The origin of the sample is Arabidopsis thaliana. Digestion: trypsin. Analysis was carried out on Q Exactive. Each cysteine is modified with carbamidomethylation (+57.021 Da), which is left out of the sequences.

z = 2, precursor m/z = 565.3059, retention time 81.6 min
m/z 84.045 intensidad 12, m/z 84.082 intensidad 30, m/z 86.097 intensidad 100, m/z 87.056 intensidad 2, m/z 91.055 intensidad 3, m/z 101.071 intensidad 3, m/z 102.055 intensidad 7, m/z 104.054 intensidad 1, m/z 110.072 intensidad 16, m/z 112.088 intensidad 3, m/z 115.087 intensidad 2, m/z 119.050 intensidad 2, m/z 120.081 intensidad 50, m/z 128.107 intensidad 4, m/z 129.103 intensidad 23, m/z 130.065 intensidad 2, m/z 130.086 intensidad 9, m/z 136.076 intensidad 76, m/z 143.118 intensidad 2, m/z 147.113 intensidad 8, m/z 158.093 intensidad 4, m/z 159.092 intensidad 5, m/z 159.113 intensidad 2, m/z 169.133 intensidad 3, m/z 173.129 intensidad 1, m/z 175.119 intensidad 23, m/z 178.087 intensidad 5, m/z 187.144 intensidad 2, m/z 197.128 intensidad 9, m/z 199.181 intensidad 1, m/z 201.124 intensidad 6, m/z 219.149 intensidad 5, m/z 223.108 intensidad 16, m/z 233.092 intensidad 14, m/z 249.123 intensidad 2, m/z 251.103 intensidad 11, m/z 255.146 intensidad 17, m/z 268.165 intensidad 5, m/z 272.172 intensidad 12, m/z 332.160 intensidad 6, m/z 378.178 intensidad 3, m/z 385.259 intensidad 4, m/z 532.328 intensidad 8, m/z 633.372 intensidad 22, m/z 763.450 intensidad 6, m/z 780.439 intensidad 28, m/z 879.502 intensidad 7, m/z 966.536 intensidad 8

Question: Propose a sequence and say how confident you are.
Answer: YSVFTFLPR
Confidence in the match: 99%

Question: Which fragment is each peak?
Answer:
175.12,y1
272.17,y2
385.26,y3
532.33,y4
633.37,y5
780.44,y6
879.50,y7
966.54,y8
251.10,b2
158.09,y1-NH3
255.15,y2-NH3
233.09,b2-H2O
332.16,b3-H2O
223.11,a2
249.12,FT internal
86.10,Imm-L/I
112.09,Imm-R-NH3
120.08,Imm-F
136.08,Imm-Y

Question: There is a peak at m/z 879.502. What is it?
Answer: That peak, m/z 879.502, is y7: the last 7 residues (VFTFLPR), charge 1+.